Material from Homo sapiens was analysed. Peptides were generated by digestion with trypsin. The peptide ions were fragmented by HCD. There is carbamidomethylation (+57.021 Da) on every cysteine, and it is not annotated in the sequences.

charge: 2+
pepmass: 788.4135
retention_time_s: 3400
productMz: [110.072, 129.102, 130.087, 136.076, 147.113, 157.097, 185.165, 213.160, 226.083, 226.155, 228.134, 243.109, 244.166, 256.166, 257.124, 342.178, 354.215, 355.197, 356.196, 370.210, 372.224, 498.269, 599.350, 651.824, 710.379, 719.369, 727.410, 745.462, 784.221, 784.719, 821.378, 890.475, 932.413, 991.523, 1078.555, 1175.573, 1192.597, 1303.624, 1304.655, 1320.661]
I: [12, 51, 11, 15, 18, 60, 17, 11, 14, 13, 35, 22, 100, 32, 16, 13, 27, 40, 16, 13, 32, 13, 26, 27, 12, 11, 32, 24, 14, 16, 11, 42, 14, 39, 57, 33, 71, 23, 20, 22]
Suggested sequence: (carb)-LVQNSTYQNIQPK (0.99)
PTMs: carbamylation on the N-terminus
Elemental formula: C68H110N20O23
Precursor error: +4.6 ppm
Share of listed intensity explained: 82%
Protein: Zinc finger protein 518A (ZNF518A, Q6AHZ1)
Fragment matches: y(1) at 147.11; y(2) at 244.17; y(3) at 372.22; y(5) at 599.35; y(6) at 727.41; y(7) at 890.48; y(8) at 991.52; y(9) at 1078.56; y(10) at 1192.60; y(11) at 1320.66; b(1) at 157.10; b(2) at 256.17; b(4) at 498.27; y(1)-17 at 130.09; y(2)-18 at 226.16; y(3)-18 at 354.22; y(3)-17 at 355.20; y(6)-17 at 710.38; y(10)-17 at 1175.57; y(11)-17 at 1303.62; y(11)-18^2+ at 651.82; a(1) at 129.10; int. VQ at 228.13; int. QN at 243.11; int. VQN at 342.18; int. QNI at 356.20; immonium Y at 136.08